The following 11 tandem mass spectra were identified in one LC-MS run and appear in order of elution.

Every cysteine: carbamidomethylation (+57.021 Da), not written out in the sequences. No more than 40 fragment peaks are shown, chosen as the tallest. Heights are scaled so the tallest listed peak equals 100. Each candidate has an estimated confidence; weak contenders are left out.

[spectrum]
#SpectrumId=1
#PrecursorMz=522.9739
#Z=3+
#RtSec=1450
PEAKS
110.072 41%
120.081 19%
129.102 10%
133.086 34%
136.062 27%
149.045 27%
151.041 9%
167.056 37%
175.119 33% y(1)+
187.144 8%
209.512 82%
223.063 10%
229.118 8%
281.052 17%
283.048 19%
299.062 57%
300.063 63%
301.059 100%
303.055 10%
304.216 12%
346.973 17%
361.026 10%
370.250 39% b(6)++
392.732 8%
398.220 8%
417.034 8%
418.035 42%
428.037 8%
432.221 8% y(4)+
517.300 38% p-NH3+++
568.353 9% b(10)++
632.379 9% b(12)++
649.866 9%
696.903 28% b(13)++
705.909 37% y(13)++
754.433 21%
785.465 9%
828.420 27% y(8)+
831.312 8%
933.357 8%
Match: RIVLTRPAVEAGER
Est. probability: 90%

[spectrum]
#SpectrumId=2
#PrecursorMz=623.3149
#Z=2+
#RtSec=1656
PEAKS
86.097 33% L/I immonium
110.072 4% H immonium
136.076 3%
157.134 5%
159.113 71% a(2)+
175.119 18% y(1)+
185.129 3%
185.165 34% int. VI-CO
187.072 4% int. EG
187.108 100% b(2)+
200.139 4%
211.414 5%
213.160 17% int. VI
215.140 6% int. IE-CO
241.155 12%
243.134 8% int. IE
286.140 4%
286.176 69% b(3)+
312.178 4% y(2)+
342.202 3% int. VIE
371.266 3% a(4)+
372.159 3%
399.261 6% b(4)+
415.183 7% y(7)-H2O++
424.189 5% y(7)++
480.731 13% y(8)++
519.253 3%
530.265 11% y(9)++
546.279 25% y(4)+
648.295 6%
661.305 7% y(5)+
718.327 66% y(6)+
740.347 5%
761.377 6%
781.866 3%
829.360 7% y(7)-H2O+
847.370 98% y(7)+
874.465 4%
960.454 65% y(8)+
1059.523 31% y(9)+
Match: SVVIEGDSFHR
Est. probability: 99%

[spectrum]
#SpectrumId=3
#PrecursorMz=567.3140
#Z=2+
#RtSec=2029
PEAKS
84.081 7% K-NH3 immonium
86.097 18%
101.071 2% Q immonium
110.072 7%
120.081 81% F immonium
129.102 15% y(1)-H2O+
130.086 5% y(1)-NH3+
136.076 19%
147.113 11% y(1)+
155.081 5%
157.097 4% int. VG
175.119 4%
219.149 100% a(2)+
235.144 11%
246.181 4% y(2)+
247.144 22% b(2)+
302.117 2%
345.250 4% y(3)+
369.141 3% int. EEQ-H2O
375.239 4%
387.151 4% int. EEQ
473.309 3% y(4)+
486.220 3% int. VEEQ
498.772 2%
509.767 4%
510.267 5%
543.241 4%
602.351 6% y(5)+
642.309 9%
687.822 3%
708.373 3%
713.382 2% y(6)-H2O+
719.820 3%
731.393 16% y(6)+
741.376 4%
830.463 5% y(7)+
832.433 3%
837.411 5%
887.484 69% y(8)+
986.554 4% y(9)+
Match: FVGVEEQVVK
Est. probability: 99%

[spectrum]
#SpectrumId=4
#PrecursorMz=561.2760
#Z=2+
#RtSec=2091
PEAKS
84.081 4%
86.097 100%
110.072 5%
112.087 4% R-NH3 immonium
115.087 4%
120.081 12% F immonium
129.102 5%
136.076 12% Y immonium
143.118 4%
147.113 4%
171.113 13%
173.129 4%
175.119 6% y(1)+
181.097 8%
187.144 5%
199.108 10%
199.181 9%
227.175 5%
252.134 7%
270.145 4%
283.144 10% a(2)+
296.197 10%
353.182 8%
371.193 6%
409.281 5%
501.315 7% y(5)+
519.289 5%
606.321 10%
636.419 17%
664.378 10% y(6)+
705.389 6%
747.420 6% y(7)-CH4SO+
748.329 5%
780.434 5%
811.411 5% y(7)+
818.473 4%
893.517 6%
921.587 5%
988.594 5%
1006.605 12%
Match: FYM[+15.9949]YGVVAR
Est. probability: 99%

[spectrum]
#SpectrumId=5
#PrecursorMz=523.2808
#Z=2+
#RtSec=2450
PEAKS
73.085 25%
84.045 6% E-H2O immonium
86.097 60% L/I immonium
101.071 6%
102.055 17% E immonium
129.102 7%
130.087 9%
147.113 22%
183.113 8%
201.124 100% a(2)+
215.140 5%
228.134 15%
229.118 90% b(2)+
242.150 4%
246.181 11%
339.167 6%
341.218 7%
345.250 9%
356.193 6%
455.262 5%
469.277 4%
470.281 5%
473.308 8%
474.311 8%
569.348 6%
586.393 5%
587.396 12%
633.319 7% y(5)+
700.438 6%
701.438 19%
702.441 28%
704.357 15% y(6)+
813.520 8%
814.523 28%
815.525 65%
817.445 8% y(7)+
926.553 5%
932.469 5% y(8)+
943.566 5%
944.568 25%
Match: IDIAEELSR
Est. probability: 99%

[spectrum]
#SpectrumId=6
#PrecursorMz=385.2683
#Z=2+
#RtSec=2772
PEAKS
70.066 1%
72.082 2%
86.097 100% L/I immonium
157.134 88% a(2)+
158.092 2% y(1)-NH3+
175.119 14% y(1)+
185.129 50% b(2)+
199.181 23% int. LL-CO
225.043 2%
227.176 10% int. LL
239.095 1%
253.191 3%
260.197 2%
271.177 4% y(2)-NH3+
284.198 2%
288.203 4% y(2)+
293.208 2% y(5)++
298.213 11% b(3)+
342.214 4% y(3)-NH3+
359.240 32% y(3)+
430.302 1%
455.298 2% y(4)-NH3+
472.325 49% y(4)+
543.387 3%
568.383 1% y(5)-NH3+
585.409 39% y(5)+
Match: ALLLALR
Est. probability: 90%
Next best: ALLLAIR (10%)

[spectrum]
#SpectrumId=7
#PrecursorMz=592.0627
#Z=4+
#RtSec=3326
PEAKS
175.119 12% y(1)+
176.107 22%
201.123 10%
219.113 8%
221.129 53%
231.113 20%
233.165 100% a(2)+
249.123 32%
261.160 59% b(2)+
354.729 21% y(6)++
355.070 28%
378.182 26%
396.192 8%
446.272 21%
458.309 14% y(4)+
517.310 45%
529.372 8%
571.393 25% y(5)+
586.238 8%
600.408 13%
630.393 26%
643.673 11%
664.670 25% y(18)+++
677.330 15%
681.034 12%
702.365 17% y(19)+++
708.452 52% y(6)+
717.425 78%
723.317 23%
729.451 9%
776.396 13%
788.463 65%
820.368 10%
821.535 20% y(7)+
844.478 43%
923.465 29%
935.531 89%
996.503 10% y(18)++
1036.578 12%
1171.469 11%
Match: IFISAGEHDM[+15.9949]AENIIHLVLAR
Est. probability: 90%

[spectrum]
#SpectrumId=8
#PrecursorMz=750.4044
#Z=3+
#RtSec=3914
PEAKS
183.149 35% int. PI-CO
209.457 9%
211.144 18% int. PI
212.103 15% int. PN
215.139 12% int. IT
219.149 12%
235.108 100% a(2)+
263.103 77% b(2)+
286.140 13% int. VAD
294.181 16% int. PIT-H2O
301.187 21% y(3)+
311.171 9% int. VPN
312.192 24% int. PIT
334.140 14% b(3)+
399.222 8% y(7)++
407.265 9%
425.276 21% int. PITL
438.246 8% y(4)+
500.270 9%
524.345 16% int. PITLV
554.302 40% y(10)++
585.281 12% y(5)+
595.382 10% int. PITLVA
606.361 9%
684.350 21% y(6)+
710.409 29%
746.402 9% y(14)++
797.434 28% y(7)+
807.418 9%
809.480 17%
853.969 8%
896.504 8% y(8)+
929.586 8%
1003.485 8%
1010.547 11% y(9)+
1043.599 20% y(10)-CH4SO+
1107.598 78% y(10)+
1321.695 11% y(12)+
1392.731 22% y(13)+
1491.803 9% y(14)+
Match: DFAPITLVADVPNVLVM[+15.9949]HPGK
Est. probability: 99%

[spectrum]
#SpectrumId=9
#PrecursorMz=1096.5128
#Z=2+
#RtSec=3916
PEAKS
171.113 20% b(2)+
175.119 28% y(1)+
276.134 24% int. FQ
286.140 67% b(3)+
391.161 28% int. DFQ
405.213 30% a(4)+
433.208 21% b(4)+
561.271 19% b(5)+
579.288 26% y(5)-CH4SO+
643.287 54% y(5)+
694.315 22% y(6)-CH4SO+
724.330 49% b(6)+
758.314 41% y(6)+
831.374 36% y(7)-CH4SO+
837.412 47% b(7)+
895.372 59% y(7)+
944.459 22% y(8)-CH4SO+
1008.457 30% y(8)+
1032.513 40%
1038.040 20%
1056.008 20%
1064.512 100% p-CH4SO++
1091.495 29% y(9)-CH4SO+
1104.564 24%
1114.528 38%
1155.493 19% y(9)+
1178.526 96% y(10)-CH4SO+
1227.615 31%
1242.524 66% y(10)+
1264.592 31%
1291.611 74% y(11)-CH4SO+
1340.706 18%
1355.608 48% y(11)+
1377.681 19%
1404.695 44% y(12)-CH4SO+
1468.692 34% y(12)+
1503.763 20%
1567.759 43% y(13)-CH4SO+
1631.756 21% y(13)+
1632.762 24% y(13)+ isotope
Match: GIDFQYLLSM[+15.9949]IHDSFM[+15.9949]SR
Est. probability: 99%

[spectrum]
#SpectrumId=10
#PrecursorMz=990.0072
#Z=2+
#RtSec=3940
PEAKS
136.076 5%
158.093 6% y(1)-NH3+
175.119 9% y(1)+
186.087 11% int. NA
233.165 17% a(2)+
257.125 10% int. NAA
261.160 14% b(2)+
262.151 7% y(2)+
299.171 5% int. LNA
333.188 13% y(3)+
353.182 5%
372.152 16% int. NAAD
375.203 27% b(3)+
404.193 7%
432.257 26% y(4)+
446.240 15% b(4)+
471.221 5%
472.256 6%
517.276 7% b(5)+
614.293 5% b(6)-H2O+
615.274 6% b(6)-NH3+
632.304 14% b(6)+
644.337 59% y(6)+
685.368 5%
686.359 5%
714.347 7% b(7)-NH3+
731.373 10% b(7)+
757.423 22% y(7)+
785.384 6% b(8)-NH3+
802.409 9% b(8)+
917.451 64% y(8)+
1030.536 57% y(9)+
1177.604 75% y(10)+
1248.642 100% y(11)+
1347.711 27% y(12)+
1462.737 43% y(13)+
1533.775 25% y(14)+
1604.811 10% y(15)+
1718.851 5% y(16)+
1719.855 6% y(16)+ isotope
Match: FLNAADVAFLCLPDVASR
Est. probability: 99%

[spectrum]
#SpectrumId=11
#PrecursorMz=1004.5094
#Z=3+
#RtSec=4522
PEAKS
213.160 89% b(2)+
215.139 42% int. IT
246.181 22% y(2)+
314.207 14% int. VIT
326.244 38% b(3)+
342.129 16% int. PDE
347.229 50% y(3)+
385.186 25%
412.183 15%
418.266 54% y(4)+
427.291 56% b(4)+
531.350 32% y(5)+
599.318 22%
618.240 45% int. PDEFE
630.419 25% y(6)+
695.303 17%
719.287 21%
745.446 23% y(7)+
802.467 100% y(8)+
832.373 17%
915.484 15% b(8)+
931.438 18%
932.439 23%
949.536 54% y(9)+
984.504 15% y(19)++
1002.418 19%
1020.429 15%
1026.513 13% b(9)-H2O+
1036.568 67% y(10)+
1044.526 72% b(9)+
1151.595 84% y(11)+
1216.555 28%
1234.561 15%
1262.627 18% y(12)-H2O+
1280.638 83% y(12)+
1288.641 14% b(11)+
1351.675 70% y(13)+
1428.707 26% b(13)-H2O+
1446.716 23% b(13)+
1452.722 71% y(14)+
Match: LVITPDEFEPFGTLTAEDSFGDVLATVK
Est. probability: 99%

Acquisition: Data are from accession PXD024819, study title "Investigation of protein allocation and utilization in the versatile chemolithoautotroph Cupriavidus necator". The sample material stems from Cupriavidus necator H16. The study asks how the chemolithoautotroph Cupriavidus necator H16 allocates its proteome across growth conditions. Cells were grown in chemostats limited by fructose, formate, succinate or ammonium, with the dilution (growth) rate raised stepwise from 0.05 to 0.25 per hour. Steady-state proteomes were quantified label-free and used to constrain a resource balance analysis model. Bead-beating lysis in urea/TEAB, DTT reduction, chloroacetamide alkylation, Lys-C and trypsin digestion, SPE cleanup; nanoLC C18 (50 cm) 90 min gradient on Q Exactive HF, data-dependent top-8 acquisition, label-free. Sample details: strain: H16 (DSM 428); genome: GCA_000009285.2; material: whole cells; setting: chemostat steady state; medium: minimal medium, ammonium limitation (fructose carbon source); dilution rate: 0.25 per hour. The digestion used trypsin. The fragmentation method was HCD, and the measurements were made on Q Exactive HF.